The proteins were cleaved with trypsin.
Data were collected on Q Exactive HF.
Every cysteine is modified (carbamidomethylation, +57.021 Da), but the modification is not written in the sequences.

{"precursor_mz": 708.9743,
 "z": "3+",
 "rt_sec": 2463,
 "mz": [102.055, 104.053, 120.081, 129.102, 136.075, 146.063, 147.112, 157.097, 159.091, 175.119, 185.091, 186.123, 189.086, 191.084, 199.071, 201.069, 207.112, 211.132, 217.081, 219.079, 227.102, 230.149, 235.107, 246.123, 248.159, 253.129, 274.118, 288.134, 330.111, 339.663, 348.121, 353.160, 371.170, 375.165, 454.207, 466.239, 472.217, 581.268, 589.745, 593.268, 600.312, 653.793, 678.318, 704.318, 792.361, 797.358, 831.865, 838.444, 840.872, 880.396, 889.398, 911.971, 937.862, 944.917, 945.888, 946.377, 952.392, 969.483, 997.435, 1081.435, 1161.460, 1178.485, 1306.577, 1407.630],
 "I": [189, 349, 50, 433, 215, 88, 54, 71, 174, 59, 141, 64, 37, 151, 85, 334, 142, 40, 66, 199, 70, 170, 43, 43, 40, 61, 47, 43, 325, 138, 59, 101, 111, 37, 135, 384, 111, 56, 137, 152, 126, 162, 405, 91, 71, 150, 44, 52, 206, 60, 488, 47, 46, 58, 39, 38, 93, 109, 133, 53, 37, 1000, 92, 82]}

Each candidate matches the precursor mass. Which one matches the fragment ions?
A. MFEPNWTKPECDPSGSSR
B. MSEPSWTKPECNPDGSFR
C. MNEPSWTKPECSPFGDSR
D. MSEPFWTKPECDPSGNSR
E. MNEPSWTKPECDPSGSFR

MSEPSWTKPECNPDGSFR, candidate B. b and y ion matches: 3 for A, 20 for B, 5 for C, 6 for D and 3 for E.

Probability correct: 0.99
Fragment annotation:
m/z 102.06: imm(E)
m/z 104.05: imm(M)
m/z 120.08: imm(F)
m/z 157.10: int(PS-CO)
m/z 159.09: imm(W)
m/z 175.12: y1
m/z 185.09: int(PS)
m/z 189.09: int(SE-CO)
m/z 191.08: a2
m/z 199.07: int(SE-H2O)
m/z 201.07: b2-H2O
m/z 207.11: int(SF-CO)
m/z 217.08: int(SE)
m/z 219.08: b2
m/z 227.10: int(EP)
m/z 230.15: int(TK)
m/z 235.11: int(SF)
m/z 246.12: int(SW-CO)
m/z 274.12: int(SW)
m/z 288.13: int(WT)
m/z 330.11: b3-H2O
m/z 339.66: y6^2
m/z 348.12: b3
m/z 353.16: int(PSW-H2O)
m/z 371.17: int(PSW)
m/z 375.17: int(SWT)
m/z 466.24: y4
m/z 472.22: int(PSWT)
m/z 581.27: y5
m/z 589.75: y10^2
m/z 593.27: y15^3
m/z 600.31: int(PSWTK)
m/z 653.79: y11^2
m/z 678.32: y6
m/z 704.32: y12^2
m/z 792.36: y7
m/z 797.36: y13^2
m/z 831.87: y14-H2O^2
m/z 840.87: y14^2
m/z 880.40: y15-H2O^2
m/z 889.40: y15^2
m/z 944.92: y16-H2O^2
m/z 952.39: y8
m/z 997.44: y17^2
m/z 1081.44: y9
m/z 1161.46: y10-NH3
m/z 1178.49: y10
m/z 1306.58: y11
m/z 1407.63: y12